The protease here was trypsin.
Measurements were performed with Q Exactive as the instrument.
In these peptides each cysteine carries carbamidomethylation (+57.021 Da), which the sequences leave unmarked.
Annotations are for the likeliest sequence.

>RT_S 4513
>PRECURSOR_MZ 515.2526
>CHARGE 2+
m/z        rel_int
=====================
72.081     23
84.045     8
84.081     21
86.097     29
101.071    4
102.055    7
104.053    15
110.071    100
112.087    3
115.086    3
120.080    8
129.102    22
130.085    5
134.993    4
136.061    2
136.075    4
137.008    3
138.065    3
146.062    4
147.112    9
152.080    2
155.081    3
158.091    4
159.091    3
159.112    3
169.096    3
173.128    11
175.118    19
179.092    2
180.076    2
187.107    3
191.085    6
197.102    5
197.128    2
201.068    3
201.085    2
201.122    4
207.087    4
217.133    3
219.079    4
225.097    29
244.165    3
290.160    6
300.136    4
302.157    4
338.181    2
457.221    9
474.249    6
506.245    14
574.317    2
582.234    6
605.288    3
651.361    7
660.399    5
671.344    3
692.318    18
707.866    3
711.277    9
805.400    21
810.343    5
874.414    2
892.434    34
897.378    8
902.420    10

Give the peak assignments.
175.118 y1 +R, 474.249 y4 +PAM, 605.288 y5 +M, 692.318 y6 +S, 805.400 y7 +I, 892.434 y8 +S, 225.097 b2 +HS, 338.181 b3 +I, 158.091 y1-NH3, 457.221 y4-NH3, 207.087 b2-H2O, 197.102 a2, 506.245 prec-H2O^2, 169.096 int. PA, 173.128 int. SI-CO, 191.085 int. SM-CO, 201.068 int. SM-H2O, 201.122 int. SI, 219.079 int. SM, 300.136 int. MPA, 86.097 imm(L/I), 104.053 imm(M), 110.071 imm(H), 112.087 imm(R-NH3)

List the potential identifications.
HSISMPAMR (very high, 99%)

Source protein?
Tumor protein D52 (TPD52, A0A5F7ZU92, Macaca mulatta), residues 297 to 305 (shared; other genes: 6).

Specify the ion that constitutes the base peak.
You are looking at imm(H) at m/z 110.071, which corresponds to the immonium ion of histidine.

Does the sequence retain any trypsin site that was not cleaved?
It has none.